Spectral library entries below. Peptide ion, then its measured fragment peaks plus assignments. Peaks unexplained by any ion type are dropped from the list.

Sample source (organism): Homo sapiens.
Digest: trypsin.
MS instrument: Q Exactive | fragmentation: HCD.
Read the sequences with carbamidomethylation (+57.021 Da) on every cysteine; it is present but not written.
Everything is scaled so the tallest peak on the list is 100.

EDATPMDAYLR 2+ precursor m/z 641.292
136.077 18 Imm-Y
145.098 6 internal-AT-CO
155.082 3 internal-AT-H2O
173.093 6 internal-AT
175.120 13 y1
217.083 4 a2
227.068 8 b2-H2O
245.078 14 b2
270.144 3 internal-ATP
288.205 3 y2
298.102 9 b3-H2O
316.116 11 b3
344.130 3 internal-PMD
399.153 10 b4-H2O
417.164 3 b4
433.219 17 y7^2
451.273 3 y3
510.258 3 y9-H2O^2
522.308 15 y4
637.335 14 y5
768.374 12 y6
848.404 3 y7-NH3
865.429 100 y7
966.471 8 y8
1037.517 7 y9
Assignment confidence: 0.90

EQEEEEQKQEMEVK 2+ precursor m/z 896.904
240.100 34 b2-H2O
241.080 12 b2-NH3
246.183 41 y2
258.110 23 b2
259.093 16 internal-EE
357.218 11 y3-H2O
369.140 21 b3-H2O
370.129 8 b3-NH3
375.228 10 y3
387.151 8 b3
388.138 7 internal-EEE
498.183 11 b4-H2O
506.266 18 y4
516.194 6 b4
627.226 8 b5-H2O
635.304 16 y5
645.246 7 b5
695.309 6 y11-NH3^2
703.826 7 y11^2
745.353 8 y6-H2O
746.347 10 y6-NH3
759.338 6 y12-H2O^2
763.369 18 y6
768.355 21 y12^2
774.298 9 b12^2
823.875 13 y13-NH3^2
887.899 100 precursor-H2O^2
891.471 18 y7
902.348 6 b7
1002.484 8 y8-NH3
1019.527 15 y8
1140.485 8 b9-H2O
1141.468 7 b9-NH3
1148.573 19 y9
1269.543 9 b10-H2O
1270.516 7 b10-NH3
1277.609 20 y10
1287.559 9 b10
1406.654 16 y11
1529.599 6 b12-H2O
1535.699 18 y12
1547.631 10 b12
Assignment confidence: 0.99

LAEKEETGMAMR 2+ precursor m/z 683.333
157.135 22 a2
175.120 71 y1
185.129 36 b2
526.747 31 y9^2
527.251 32 y9^2 13C
565.260 21 y5
591.271 24 y10^2
626.792 33 y11^2
666.312 38 y6
674.327 22 precursor-H2O^2
674.811 20 precursor-NH3^2
675.317 20 precursor-NH3^2 13C
795.356 55 y7
924.396 100 y8
1034.482 89 y9-H2O
1052.492 28 y9
1181.518 17 y10
Assignment confidence: 0.99